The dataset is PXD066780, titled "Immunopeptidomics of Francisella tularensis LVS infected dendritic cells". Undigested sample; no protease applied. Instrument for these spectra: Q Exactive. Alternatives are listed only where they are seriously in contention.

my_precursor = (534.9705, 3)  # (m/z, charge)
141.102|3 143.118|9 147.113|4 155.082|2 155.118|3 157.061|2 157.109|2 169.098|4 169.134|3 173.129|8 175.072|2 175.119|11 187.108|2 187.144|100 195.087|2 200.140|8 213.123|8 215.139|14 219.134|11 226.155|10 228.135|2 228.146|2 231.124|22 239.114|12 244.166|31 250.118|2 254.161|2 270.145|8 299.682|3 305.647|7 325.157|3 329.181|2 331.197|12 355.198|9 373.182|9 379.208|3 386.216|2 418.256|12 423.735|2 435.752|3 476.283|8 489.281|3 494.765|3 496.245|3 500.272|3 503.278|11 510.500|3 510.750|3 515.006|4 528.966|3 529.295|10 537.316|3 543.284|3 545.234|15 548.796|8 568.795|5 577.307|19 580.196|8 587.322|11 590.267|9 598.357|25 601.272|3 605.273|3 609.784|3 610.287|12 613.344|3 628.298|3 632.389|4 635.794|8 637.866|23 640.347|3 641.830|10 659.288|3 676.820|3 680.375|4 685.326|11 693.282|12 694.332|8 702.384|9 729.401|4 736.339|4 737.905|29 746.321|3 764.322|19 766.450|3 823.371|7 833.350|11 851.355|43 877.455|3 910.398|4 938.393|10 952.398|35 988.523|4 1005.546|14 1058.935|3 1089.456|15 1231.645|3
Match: KAEPRAPSPAPAVSPK
Match confidence: high, 99%
Mods: none | Monoisotopic mass: 1601.8889 Da | Precursor error: +0.5 ppm | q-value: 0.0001 | Protein match: Splicing factor, arginine/serine-rich 19 (Scaf1, Q5U4C3) | Position in protein: 669-684 | Organism: Mus musculus | Precursor neutral mass: 1601.890 Da | Residues the ladder does not order: P4-S8, P9-A10, P11-A12
Peak assignments:
147.113: y1
200.140: b2
226.155: y2-H2O
244.166: y2
299.682: y6 2+
329.181: b3
331.197: y3
355.198: int(PAVS)
494.765: b10-NH3 2+
503.278: b10 2+
528.966: precursor-H2O 3+
529.295: precursor-NH3 3+
587.322: b12 2+
598.357: y6
637.866: y13 2+
680.375: b14 2+
702.384: y14 2+
737.905: y15 2+
766.450: y8
988.523: b10-NH3
1005.546: b10